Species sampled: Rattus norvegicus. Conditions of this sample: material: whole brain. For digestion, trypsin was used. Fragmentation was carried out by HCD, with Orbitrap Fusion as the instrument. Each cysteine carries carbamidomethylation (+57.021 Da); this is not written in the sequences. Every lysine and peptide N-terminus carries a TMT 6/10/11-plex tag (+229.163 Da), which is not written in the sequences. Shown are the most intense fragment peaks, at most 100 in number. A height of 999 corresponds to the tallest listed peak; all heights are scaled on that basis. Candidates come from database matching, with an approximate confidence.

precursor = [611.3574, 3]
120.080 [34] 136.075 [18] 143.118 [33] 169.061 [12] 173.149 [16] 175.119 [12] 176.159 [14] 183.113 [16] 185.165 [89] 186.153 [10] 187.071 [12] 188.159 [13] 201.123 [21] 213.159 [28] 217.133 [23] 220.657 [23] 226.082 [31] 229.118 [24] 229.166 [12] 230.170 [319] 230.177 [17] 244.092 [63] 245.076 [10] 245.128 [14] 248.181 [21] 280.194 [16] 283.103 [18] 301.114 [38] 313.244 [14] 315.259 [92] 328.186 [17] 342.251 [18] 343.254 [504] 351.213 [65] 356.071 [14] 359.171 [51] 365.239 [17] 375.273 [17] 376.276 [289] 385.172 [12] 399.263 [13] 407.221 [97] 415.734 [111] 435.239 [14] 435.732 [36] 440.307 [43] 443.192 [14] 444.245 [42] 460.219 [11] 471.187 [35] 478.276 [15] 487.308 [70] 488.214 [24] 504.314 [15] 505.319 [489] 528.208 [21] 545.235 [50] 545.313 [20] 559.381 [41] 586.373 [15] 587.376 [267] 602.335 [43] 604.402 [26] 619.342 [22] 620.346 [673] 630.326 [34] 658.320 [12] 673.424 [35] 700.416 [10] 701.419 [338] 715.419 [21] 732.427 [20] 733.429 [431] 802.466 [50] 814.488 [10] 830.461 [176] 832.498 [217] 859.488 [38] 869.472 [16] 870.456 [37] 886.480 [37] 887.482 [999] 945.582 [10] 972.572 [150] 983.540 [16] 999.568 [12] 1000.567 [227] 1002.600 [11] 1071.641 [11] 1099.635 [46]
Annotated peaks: y_1 +K = 376.276, y_2 +E = 505.319, y_3 +D = 620.346, y_4 +L = 733.429, y_5 +V = 832.498, y_6 +I = 945.582, y_7 +G = 1002.600, b_1 +L = 343.254, b_2 +P = 440.307, b_3 +F = 587.376, b_4 +N = 701.419, b_5 +E = 830.461, b_6 +G = 887.482, b_7 +I = 1000.567, b_8 +V = 1099.635, y_2-18 = 487.308, y_3-18 = 602.335, y_4-18 = 715.419, y_5-18 = 814.488, b_6-18 = 869.472, b_6-17 = 870.456, b_7-17 = 983.540, a_1 = 315.259, a_3 = 559.381, a_4 = 673.424, a_5 = 802.466, a_6 = 859.488, a_7 = 972.572, a_8 = 1071.641, int(EG-18) = 169.061, int(IV-28) = 185.165, int(EG) = 187.071, int(LD-28) = 201.123, int(IV) = 213.159, int(PF-28) = 217.133, int(NE-18) = 226.082, int(LD) = 229.118, int(NE) = 244.092, int(DE) = 245.076, int(PF) = 245.128, int(NEG-18) = 283.103, int(NEG) = 301.114, int(VLD) = 328.186, int(PFN) = 359.171, int(PFNE) = 488.214, int(PFNEG) = 545.235, int(PFNEGI) = 658.320, immonium F = 120.080, intact tag = 230.170
Peptide candidates: {"LPFNEGIVLDEK": "very high"}
Mods: only the fixed ones | Elemental formula: C79[13C]8H140N16[15N]2O24 | Precursor mass error: +0.4 ppm | Bond coverage: 11 of 11 | Residues the ladder does not order: none